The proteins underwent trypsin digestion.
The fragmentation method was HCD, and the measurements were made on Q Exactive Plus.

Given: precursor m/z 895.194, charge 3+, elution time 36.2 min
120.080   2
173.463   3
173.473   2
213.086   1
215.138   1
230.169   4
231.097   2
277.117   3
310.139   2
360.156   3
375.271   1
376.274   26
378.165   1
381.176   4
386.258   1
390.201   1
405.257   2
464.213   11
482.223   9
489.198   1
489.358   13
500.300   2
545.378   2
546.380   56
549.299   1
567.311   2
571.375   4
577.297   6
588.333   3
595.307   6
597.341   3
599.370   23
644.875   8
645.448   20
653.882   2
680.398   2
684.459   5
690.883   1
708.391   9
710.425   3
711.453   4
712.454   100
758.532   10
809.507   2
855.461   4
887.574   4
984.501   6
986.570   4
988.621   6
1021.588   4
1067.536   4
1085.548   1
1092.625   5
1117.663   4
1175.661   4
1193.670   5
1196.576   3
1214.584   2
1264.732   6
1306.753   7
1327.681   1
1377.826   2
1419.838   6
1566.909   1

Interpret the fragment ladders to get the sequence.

A neutral mass of 2682.560 Da follows from the precursor at m/z 895.194 with charge 3+.

y ladder (C-terminus first), start = water + proton (19.018):
y1 376.274: +357.256 = K(+229.16)
y2 489.358: +113.084 = L/I
y3 546.380: +57.022 = G
y4 645.448: +99.068 = V
y5 758.532: +113.084 = L/I
y6 887.574: +129.042 = E
y7 988.621: +101.047 = T
y8 1117.663: +129.042 = E
y9 1264.732: +147.069 = F
y10 1377.826: +113.094 = L/I
Step from the final y ion to the whole peptide (MH+): 1305.74 = residues not identified by this step

Beginning at a proton (1.007), read the b ions from the N-terminus:
b(n) 386.258: +385.251 = tentatively R, or G + V, after taking off the terminal +229.16, order unknown
b(n) 500.300: +114.042 = possibly N, or G + G
b(n) 599.370: +99.070 = V
b(n) 712.454: +113.084 = L/I
b(n) 809.507: +97.053 = P
b(n) 1021.588: +212.081 = tentatively D + P, order unknown
b(n) 1092.625: +71.037 = A
b(n) 1193.670: +101.045 = T
b(n) 1306.753: +113.083 = L/I
b(n) 1419.838: +113.085 = L/I
b(n) 1566.909: +147.071 = F

Sequence with mass gaps: (385.251 Da)(114.042 Da)VLP(212.081 Da)ATLLFETELVGLK[+229.1629]. Leu and Ile weigh the same, so both are written L.

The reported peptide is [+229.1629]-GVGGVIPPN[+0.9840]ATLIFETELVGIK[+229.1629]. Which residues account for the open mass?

- [+229.1629]-GV: calculated 385.253, observed 385.251
- GG: calculated 114.043, observed 114.042
- PN[+0.9840]: calculated 212.080, observed 212.081
Its calculated mass is 2682.561 Da, and the precursor gives 2682.560.

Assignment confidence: 95%
Interpreted peaks: 120.08 F immonium, 213.09 int(PN[+0.9840]), 215.14 int(TL), 230.17 cleaved tag, 231.10 int(ET), 277.12 int(FE), 310.14 int(PPN[+0.9840]), 360.16 int(FET-H2O), 376.27 y1, 378.17 int(FET), 381.18 int(PPN[+0.9840]A), 386.26 b2, 390.20 int(IFE), 482.22 int(PPN[+0.9840]AT), 489.36 y2, 500.30 b4, 546.38 y3, 571.38 a5, 595.31 int(PPN[+0.9840]ATL), 599.37 b5, 645.45 y4, 684.46 a6, 712.45 b6, 758.53 y5, 809.51 b7, 887.57 y6, 986.57 y16^2, 988.62 y7, 1021.59 b9, 1092.63 b10, 1117.66 y8, 1175.66 b11-H2O, 1193.67 b11, 1264.73 y9, 1306.75 b12, 1377.83 y10, 1419.84 b13, 1566.91 b14